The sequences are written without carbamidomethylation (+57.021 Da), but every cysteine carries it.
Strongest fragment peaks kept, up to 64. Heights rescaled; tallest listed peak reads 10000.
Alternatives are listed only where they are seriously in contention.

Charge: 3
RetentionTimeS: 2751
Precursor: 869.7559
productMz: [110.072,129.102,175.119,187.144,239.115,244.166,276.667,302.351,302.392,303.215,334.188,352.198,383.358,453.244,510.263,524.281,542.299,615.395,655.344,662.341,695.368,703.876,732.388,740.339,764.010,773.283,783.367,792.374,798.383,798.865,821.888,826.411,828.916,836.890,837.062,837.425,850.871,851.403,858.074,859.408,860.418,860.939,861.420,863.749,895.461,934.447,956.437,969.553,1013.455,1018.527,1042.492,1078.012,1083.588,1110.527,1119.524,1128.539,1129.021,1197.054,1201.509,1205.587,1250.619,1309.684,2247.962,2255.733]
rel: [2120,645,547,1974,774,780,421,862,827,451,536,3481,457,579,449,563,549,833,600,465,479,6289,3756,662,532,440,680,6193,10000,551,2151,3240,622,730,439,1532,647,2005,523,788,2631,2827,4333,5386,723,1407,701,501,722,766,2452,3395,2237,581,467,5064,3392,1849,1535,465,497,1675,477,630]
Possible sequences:
* TIHTASETN(deam)GMGPPEGGPQEAQLRK: near certain
Mods: deamidation on N9
Formula: C108H175N33O40S
Theoretical neutral mass: 2606.2395 Da
Intensity explained: 61%
Precursor neutral mass: 2606.246 Da
Order not fixed by the main ion series: T1-I2, S6-E7, T8-N9, P14-E15, P18-E20, A21-L23, R24-K25
Assignments:
110.072,Imm-H
129.102,y(1)-18
187.144,a(2)
239.115,int(HT)
303.215,y(2)
334.188,b(3)-18
352.198,b(3)
453.244,b(4)
524.281,b(5)
542.299,y(10)(2+)
615.395,y(5)
655.344,y(12)(2+)
695.368,y(13)-17(2+)
703.876,y(13)(2+)
732.388,y(14)(2+)
798.383,y(23)(3+)
826.411,y(16)(2+)
863.749,p-18(3+)
934.447,y(18)(2+)
956.437,b(9)
969.553,y(8)
1013.455,b(10)
1042.492,y(20)(2+)
1078.012,y(21)(2+)
1083.588,y(10)
1119.524,y(22)-18(2+)
1128.539,y(22)(2+)
1197.054,y(23)(2+)
1201.509,b(12)
1309.684,y(12)

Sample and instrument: The material is from Homo sapiens. Conditions of this sample: material: cultured breast cancer cells. Digestion was done with trypsin. Fragmentation used: HCD.